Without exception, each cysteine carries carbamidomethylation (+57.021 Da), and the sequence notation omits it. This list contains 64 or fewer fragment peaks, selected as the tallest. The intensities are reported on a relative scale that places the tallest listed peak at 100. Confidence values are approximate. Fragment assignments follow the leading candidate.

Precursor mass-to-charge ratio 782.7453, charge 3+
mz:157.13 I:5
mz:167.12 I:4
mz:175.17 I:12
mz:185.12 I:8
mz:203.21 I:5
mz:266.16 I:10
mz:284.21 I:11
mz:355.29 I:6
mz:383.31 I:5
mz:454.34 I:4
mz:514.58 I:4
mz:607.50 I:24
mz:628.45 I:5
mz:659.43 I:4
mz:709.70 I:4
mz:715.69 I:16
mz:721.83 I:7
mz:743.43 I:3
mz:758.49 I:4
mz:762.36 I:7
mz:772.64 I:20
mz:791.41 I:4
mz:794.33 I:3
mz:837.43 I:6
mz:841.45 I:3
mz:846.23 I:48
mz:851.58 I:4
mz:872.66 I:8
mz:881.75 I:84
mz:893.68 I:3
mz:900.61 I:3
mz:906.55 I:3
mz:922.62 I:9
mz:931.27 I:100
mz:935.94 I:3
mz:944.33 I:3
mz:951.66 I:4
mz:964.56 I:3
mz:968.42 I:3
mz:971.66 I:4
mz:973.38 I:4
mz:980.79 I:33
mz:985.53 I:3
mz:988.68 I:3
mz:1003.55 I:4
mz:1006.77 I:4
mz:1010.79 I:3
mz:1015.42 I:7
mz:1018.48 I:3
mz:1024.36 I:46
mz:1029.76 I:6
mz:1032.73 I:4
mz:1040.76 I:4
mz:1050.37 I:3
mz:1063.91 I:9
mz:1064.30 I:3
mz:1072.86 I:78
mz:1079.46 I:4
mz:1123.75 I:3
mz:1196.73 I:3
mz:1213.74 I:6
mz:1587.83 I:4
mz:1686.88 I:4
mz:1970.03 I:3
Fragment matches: 175.17 [y1 +R], 659.43 [y6], 758.49 [y7 +V], 514.58 [y9 2+ +RL], 1213.74 [y11 +GE], 607.50 [y11 2+], 721.83 [y13 2+ +ND], 772.64 [y14 2+ +T], 846.23 [y15 2+ +F], 881.75 [y16 2+ +A], 931.27 [y17 2+ +V], 980.79 [y18 2+ +V], 1024.36 [y19 2+ +S], 1072.86 [y20 2+ +P], 715.69 [y20 3+], 203.21 [b2 +TT], 1018.48 [b10], 157.13 [y1-H2O], 454.34 [y4-NH3], 1196.73 [y11-NH3], 971.66 [y18-H2O 2+], 185.12 [b2-H2O], 284.21 [b6-H2O 2+], 628.45 [a7], 872.66 [y16-H2O 2+ or b17 2+], 1063.91 [y20-H2O 2+ or y20-NH3 2+]
Top hit: TTPSVVAFTNDGERLVGMPAKR, 0.99
Mass error: -0.9 ppm
Bond coverage: 14 of 21
Neutral mass: 2345.214 Da

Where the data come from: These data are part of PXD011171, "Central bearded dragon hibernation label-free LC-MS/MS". Sample organism: Pogona vitticeps. Protein digestion was performed with trypsin. Acquired on Orbitrap Fusion Lumos. The fragment scans are low resolution (about ±0.5 m/z).